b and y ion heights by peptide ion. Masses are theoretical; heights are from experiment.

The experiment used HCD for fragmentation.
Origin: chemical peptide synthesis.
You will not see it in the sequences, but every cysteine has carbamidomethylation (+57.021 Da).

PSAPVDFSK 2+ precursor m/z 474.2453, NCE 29
692.36 (999) [y6]
763.40 (529) [y7]
185.09 (460) [b2]
850.43 (400) [y8]
346.68 (280) [y6²⁺]
256.13 (250) [b3]
381.21 (180) [y3]
496.24 (140) [y4]
147.11 (90) [y1]
234.14 (80) [y2]
382.20 (80) [y7²⁺]
595.31 (80) [y5]
567.28 (40) [b6]

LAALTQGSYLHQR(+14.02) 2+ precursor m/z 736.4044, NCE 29
1103.56 (999) [y9]
874.45 (959) [y7]
256.17 (709) [b3]
1002.51 (609) [y8]
552.28 (380) [y9²⁺]
185.13 (310) [b2]
608.83 (300) [y10²⁺]
644.34 (250) [y11²⁺]
817.43 (220) [y6]
454.25 (210) [y3]
567.34 (120) [y4]
189.13 (100) [y1]
642.34 (90) [b12²⁺]
369.25 (80) [b4]
317.19 (70) [y2]
730.40 (70) [y5]

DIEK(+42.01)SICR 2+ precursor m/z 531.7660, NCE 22
834.41 (999) [y6]
417.71 (729) [y6²⁺]
535.27 (729) [y4]
705.37 (569) [y5]
229.12 (400) [b2]
335.15 (240) [y2]
528.27 (230) [b4]
175.12 (180) [y1]
448.23 (150) [y3]
358.16 (130) [b3]
474.25 (70) [y7²⁺]

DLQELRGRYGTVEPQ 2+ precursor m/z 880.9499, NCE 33
244.13 (999) [y2]
823.44 (954) [y14²⁺]
759.39 (863) [b13²⁺]
638.34 (272) [y11²⁺]
147.08 (250) [y1]
807.92 (114) [b14²⁺]
1006.50 (91) [y9]
229.12 (68) [b2]
357.18 (68) [b3]
484.77 (68) [b8²⁺]
486.22 (68) [b4]
694.87 (68) [b12²⁺]
755.40 (68) [b6]
645.33 (45) [b11²⁺]
766.89 (45) [y13²⁺]
373.17 (23) [y3]
702.87 (23) [y12²⁺]

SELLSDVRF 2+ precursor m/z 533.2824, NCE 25
623.31 (999) [y5]
736.40 (819) [y6]
217.08 (799) [b2]
849.48 (679) [y7]
330.17 (639) [b3]
421.26 (180) [y3]
425.25 (130) [y7²⁺]
536.28 (130) [y4]
443.25 (110) [b4]
166.09 (100) [y1]
322.19 (40) [y2]
368.70 (20) [y6²⁺]
450.74 (20) [b8²⁺]
530.28 (20) [b5]
900.48 (20) [b8]

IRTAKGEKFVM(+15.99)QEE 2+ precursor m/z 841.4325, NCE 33
1130.67 (999) [b10]
767.91 (987) [b13²⁺]
884.53 (799) [b8]
565.84 (694) [b10²⁺]
703.38 (635) [b12²⁺]
1031.60 (588) [b9]
756.44 (529) [b7]
570.37 (517) [b5]
639.36 (494) [b11²⁺]
552.20 (447) [y4]
516.30 (282) [b9²⁺]
1277.70 (223) [b11]
148.06 (200) [y1]
277.10 (188) [y2]
442.77 (188) [b8²⁺]
270.19 (165) [b2]
442.28 (165) [b4]
926.43 (106) [y7]
651.27 (94) [y5]
798.33 (94) [y6]
627.39 (82) [b6]
1112.49 (82) [y9]
1412.67 (71) [y12]
371.24 (59) [b3]

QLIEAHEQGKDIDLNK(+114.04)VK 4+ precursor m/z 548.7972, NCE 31
651.01 (999) [y16³⁺]
613.32 (919) [y15³⁺]
602.36 (779) [y4]
570.30 (569) [y14³⁺]
715.45 (509) [y5]
830.47 (430) [y6]
488.32 (410) [y3]
750.90 (350) [y12²⁺]
147.11 (320) [y1]
546.63 (300) [y13³⁺]
246.18 (240) [y2]
688.71 (220) [y17³⁺]
854.95 (170) [y14²⁺]
919.47 (170) [y15²⁺]
622.35 (160) [y10²⁺]
819.43 (140) [y13²⁺]
411.21 (130) [b7²⁺]
1058.58 (130) [y8]
686.38 (110) [y11²⁺]
943.56 (110) [y7]
852.93 (100) [b15²⁺]
242.15 (90) [b2]
358.23 (90) [y5²⁺]
472.28 (50) [y7²⁺]
503.75 (50) [b9²⁺]

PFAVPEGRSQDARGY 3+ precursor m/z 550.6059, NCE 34
618.29 (999) [y11²⁺]
316.17 (819) [b3]
703.34 (729) [y13²⁺]
466.24 (699) [y4]
245.13 (599) [b2]
776.88 (529) [y14²⁺]
505.24 (320) [y9²⁺]
667.83 (200) [y12²⁺]
415.23 (70) [b4]
239.10 (40) [y2]
182.08 (30) [y1]
569.77 (30) [y10²⁺]
796.36 (30) [y7]
395.20 (20) [y3]
581.27 (10) [y5]

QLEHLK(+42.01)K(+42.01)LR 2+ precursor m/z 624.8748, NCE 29
439.78 (999) [y6²⁺]
741.50 (919) [y5]
628.41 (899) [y4]
1007.60 (829) [y7]
878.56 (669) [y6]
175.12 (360) [y1]
504.30 (340) [y7²⁺]
458.31 (310) [y3]
560.85 (250) [y8²⁺]
242.15 (180) [b2]
371.19 (160) [b3]
288.20 (150) [y2]
791.44 (80) [b6]
621.34 (70) [b5]
1074.63 (60) [b8]
508.25 (50) [b4]

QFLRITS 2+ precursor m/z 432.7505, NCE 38
589.37 (999) [y5]
736.44 (849) [y6]
476.28 (509) [y4]
545.32 (270) [b4]
106.05 (170) [y1]
207.10 (120) [y2]
276.13 (100) [b2]
658.40 (70) [b5]
368.72 (40) [y6²⁺]
759.45 (40) [b6]
273.16 (20) [b4²⁺]